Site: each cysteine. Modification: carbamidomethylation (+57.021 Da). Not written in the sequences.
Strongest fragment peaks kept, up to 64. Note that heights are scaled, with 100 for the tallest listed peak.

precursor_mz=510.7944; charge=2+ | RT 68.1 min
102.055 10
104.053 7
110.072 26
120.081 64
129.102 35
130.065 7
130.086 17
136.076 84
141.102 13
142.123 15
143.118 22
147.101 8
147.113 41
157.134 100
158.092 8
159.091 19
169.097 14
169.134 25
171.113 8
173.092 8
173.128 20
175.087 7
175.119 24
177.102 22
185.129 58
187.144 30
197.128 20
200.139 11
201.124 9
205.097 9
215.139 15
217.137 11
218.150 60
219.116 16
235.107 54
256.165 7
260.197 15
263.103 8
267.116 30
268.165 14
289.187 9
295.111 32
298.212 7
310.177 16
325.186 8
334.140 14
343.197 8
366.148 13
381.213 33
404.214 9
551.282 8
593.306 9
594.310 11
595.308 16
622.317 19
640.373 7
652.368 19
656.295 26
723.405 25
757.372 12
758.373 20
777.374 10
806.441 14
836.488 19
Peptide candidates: {"ITALAFDAAK": "90%"}
Mods: none
Chemical formula: C47H77N11O14
Theoretical neutral mass: 1019.5651 Da
Cleavages seen: 7 of 9
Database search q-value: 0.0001
From protein: EF-hand domain-containing protein (CHLRE_07g313850v5, A0A2K3DIJ7)
Residues whose order the peaks leave open: I1-T2, A3-L4
Explained peaks:
102.055 10 unassigned
104.053 7 unassigned
110.072 26 unassigned
120.081 64 F immonium
129.102 35 y1-H2O
130.065 7 unassigned
130.086 17 y1-NH3
136.076 84 unassigned
141.102 13 unassigned
142.123 15 unassigned
143.118 22 unassigned
147.101 8 unassigned
147.113 41 y1
157.134 100 unassigned
158.092 8 unassigned
159.091 19 unassigned
169.097 14 unassigned
169.134 25 unassigned
171.113 8 unassigned
173.092 8 unassigned
173.128 20 unassigned
175.087 7 unassigned
175.119 24 unassigned
177.102 22 unassigned
185.129 58 unassigned
187.144 30 a2
197.128 20 b2-H2O
200.139 11 y2-H2O
201.124 9 y2-NH3
205.097 9 unassigned
215.139 15 b2
217.137 11 unassigned
218.150 60 y2
219.116 16 unassigned
235.107 54 unassigned
256.165 7 internal ALA
260.197 15 unassigned
263.103 8 unassigned
267.116 30 unassigned
268.165 14 b3-H2O
289.187 9 y3
295.111 32 unassigned
298.212 7 unassigned
310.177 16 unassigned
325.186 8 unassigned
334.140 14 internal AFD
343.197 8 unassigned
366.148 13 unassigned
381.213 33 unassigned
404.214 9 y4
551.282 8 y5
593.306 9 unassigned
594.310 11 unassigned
595.308 16 unassigned
622.317 19 y6
640.373 7 unassigned
652.368 19 unassigned
656.295 26 unassigned
723.405 25 unassigned
757.372 12 unassigned
758.373 20 unassigned
777.374 10 unassigned
806.441 14 y8
836.488 19 unassigned
Another precursor seems to contribute: AIIAGTLAYK/2 at m/z 510.81, with 185.129 b2; 298.212 b3; 310.177 y2; 381.213 y3; 652.368 y6; 723.405 y7; 836.488 y8

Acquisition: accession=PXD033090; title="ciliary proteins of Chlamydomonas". The specimen is from Chlamydomonas reinhardtii. Sample conditions: strain: 21gr (CC-1690, mt+); genotype: wild type; material: cilia. Proteins were proteolysed with trypsin. Spectra were acquired by HCD fragmentation; the instrument was Q Exactive HF.